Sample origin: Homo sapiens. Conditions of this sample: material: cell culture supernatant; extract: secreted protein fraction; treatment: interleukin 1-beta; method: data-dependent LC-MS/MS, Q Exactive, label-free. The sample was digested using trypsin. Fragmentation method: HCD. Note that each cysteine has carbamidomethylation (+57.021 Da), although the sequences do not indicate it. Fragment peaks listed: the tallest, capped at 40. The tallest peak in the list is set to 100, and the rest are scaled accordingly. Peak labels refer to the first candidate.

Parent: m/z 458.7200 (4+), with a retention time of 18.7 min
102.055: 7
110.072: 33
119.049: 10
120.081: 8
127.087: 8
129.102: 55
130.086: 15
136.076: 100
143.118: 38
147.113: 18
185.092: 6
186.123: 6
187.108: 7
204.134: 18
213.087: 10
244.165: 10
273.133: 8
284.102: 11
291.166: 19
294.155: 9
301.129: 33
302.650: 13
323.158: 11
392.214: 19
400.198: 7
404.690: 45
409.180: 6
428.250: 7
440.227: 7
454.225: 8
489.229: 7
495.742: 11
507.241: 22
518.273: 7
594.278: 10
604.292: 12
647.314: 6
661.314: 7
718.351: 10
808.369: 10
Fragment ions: 147.11 [y1+]; 204.13 [y2+]; 291.17 [y3+]; 392.21 [y4+]; 507.24 [y5+]; 604.29 [y6+]; 302.65 [y6++]; 661.31 [y7+]; 301.13 [b2+]; 400.20 [b3+]; 594.28 [b5+]; 808.37 [b7+]; 404.69 [b7++]; 454.23 [b8++]; 129.10 [y1-H2O+]; 130.09 [y1-NH3+]; 186.12 [y2-H2O+]; 187.11 [y2-NH3+]; 489.23 [y5-H2O+]; 495.74 [b9-H2O++]; 273.13 [a2+]; 185.09 [internal PD-CO]; 213.09 [internal PD]; 294.16 [internal HVG]; 409.18 [internal GHVD]; 110.07 [imm. H]; 136.08 [imm. Y]
Rank 1: YHVGHVDVTYGPDTSGK
ID confidence: 99%
Close rivals: none found
PTMs: none; Elemental formula: C81H118N22O27; Error: -1.5 ppm; Share of listed intensity explained: 78%; Cleavages seen: 12 of 16; From protein: Leukemia inhibitory factor (LIF, P15018); Protein positions: 159-175; Taxon: Homo sapiens; Neutral mass: 1830.851 Da